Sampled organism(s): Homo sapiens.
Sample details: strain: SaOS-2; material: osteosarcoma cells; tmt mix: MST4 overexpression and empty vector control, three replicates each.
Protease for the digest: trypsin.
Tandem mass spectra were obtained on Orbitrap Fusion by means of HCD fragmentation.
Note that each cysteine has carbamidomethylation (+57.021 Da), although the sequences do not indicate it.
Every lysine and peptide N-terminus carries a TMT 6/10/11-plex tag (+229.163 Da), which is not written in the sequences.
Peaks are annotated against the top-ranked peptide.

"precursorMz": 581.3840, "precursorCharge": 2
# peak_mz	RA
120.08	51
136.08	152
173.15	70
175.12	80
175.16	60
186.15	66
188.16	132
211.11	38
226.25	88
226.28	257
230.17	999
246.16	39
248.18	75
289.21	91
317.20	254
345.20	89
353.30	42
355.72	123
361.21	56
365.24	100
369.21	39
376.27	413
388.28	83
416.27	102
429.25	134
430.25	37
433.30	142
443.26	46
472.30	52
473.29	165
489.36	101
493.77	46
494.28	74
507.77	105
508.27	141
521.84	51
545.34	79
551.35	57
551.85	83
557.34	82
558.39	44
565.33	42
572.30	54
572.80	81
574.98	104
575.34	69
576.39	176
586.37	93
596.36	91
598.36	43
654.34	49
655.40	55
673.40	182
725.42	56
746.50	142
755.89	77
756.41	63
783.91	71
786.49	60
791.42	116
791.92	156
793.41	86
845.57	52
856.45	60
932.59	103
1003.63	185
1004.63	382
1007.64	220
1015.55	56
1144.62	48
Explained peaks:
376.27 → y1+
489.36 → y2+
576.39 → y3+
746.50 → y5+
845.57 → y6+
317.20 → b1+
416.27 → b2+
473.29 → b3+
586.37 → b4+
673.40 → b5+
786.49 → b6+
558.39 → y3-H2O+
365.24 → y5-NH3++
655.40 → b5-H2O+
289.21 → a1+
388.28 → a2+
230.17 → intact tag
Top hit: SVGLSIK (high, 99%)
Elemental formula: C47[13C]8H98N10[15N]2O14
Calculated monoisotopic mass: 1160.7535 Da
Precursor error: -0.0 ppm
Explained intensity: 39%
Backbone bonds with an ion: 6 of 6
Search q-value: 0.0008
Precursor neutral mass: 1160.753 Da
Order taken from the database: none